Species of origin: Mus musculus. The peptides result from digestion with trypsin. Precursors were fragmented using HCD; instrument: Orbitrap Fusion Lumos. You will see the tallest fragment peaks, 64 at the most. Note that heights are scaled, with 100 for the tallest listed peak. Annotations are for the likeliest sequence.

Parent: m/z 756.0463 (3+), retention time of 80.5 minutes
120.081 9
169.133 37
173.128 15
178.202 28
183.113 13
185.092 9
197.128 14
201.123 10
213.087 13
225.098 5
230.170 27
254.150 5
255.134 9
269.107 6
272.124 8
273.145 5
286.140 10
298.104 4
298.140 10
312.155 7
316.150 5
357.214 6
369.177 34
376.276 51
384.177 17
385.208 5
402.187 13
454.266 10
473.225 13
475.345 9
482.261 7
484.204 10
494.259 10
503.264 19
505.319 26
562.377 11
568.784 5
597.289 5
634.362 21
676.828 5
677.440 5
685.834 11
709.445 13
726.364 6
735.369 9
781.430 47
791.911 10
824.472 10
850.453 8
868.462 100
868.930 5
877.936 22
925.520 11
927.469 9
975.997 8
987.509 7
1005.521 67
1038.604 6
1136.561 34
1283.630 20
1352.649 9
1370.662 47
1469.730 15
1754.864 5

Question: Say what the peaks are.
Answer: F immonium (120.08), int(PV-CO) (169.13), a2 (173.13), b2-H2O (183.11), int(DP-CO) (185.09), int(PV) (197.13), b2 (201.12), int(DP) (213.09), int(HS) (225.10), intact tag (230.17), int(PVG) (254.15), int(MH) (269.11), int(VGD) (272.12), int(GDI) (286.14), b3-H2O (298.14), int(DPV) (312.16), b3 (316.15), int(DPVG) (369.18), y1 (376.28), int(VGDI) (385.21), int(PVGDI) (482.26), b5-H2O (494.26), y6 2+ (503.26), y2 (505.32), y7 2+ (568.78), y3 (634.36), y9-H2O 2+ (676.83), y9 2+ (685.83), y10-H2O 2+ (726.36), y10 2+ (735.37), y4 (781.43), y11 2+ (791.91), y5-H2O (850.45), y5 (868.46), y13-H2O 2+ (868.93), y13 2+ (877.94), y14 2+ (927.47), y15 2+ (976.00), y6-H2O (987.51), y6 (1005.52), y7 (1136.56), y8 (1283.63), y9-H2O (1352.65), y9 (1370.66), y10 (1469.73), y13 (1754.86)

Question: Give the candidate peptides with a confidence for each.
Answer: VTDPVGDIVSFMHSFEEK[TMT6plex], high, 99%